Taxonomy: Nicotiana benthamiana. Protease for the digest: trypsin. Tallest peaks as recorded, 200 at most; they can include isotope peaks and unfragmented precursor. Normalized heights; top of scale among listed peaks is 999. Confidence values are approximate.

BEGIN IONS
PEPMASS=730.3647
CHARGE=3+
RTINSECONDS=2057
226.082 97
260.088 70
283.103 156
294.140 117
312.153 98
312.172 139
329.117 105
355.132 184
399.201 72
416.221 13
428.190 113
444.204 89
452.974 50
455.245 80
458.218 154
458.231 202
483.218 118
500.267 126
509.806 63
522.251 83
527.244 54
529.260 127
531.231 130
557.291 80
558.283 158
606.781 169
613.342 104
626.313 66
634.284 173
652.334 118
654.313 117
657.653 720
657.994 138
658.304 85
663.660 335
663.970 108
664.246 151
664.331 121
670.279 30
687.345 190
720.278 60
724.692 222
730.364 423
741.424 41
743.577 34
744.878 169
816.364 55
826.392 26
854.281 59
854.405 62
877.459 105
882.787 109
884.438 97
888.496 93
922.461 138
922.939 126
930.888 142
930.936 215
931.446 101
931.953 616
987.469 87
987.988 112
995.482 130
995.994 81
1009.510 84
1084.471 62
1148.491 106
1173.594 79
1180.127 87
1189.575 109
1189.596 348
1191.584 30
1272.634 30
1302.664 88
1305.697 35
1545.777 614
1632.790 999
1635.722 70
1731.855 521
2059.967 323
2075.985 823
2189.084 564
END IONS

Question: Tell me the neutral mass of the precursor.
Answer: 2188.072 Da, i.e. (m/z − 1.00728) × 3.

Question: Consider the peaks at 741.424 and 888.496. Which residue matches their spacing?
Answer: Difference 147.072, in line with phenylalanine (F) (residue mass 147.068).

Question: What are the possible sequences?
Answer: {"ISQEVSGDALGDEFKGYVFK": "99%"}

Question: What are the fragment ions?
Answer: 613.34 -> y5 | 741.42 -> y6 | 888.50 -> y7 | 1189.60 -> y10 | 1302.66 -> y11 | 687.35 -> y12++ | 744.88 -> y13++ | 1545.78 -> y14 | 1632.79 -> y15 | 1731.86 -> y16 | 930.94 -> y17++ | 663.66 -> y18+++ | 2075.99 -> y19 | 458.23 -> b4 | 557.29 -> b5 | 816.36 -> b8 | 500.27 -> y8-H2O++ | 558.28 -> y9-NH3++ | 312.15 -> b3-NH3 | 626.31 -> b6-H2O | 724.69 -> precursor-NH3+++ | 730.36 -> precursor+++ | 2189.08 -> precursor | 260.09 -> int. SGD | 931.45 -> y17++ isotope